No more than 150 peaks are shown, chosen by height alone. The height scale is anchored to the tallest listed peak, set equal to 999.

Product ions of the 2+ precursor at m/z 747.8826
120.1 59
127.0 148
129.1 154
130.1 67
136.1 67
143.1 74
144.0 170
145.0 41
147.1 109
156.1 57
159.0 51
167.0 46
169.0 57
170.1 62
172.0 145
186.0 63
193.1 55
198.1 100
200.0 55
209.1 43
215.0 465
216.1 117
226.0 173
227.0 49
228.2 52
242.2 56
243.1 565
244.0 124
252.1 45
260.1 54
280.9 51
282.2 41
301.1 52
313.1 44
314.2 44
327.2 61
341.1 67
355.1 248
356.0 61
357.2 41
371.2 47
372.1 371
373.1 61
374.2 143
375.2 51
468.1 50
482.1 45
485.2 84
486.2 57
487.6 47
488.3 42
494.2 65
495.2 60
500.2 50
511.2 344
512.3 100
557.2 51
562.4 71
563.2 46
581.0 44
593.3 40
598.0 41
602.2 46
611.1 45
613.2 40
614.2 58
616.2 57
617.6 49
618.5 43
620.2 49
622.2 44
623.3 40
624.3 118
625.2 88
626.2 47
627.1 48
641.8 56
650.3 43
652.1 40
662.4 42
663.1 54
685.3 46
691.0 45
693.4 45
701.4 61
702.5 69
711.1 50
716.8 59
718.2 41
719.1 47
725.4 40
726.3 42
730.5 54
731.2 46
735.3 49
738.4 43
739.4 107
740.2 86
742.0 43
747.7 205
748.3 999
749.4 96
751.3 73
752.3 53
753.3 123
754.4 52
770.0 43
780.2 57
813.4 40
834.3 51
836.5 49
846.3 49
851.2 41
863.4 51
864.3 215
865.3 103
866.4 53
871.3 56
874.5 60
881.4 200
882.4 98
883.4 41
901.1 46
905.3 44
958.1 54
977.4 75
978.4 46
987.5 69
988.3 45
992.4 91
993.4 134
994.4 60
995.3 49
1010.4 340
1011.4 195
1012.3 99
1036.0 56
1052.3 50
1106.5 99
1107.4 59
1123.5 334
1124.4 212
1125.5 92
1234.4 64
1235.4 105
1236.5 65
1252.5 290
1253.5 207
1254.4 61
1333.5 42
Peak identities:
147.1,y1
260.1,y2
374.2,y3
511.2,y4
624.3,y5
753.3,y6
881.4,y7
1010.4,y8
1123.5,y9
562.4,y9(2+)
1252.5,y10
662.4,y11(2+)
172.0,b1
243.1,b2
372.1,b3
485.2,b4
614.2,b5
871.3,b7
1235.4,b10
242.2,y2-H2O
494.2,y4-NH3
226.0,b2-NH3
355.1,b3-NH3
468.1,b4-NH3
725.4,b6-NH3
144.0,a1
215.0,a2
373.1,b3+i
375.2,y3+i
512.3,y4+i
754.4,y6+i
882.4,y7+i
1011.4,y8+i
1124.4,y9+i
1236.5,b10+i
1253.5,y10+i
Candidates:
- [+57.0215]-NAELEQEIHNLK, good
Calculated monoisotopic mass: 1493.7474 Da
Intensity explained: 42%
Backbone bonds with an ion: 11 of 11
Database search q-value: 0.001
Protein match: Uncharacterized protein (A0A913WWE5)
Organism: Exaiptasia diaphana
Measured neutral mass: 1493.751 Da
Order not shown by the fragments: none

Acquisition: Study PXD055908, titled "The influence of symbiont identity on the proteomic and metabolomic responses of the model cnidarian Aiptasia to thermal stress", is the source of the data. Material from Exaiptasia diaphana was analysed. Sample conditions: material: host tissue fraction (symbionts removed). Enzyme: trypsin. The instrument in this experiment was Orbitrap Fusion Lumos; ions were fragmented by HCD. Fragment masses are of low resolution, good to about 0.5 m/z.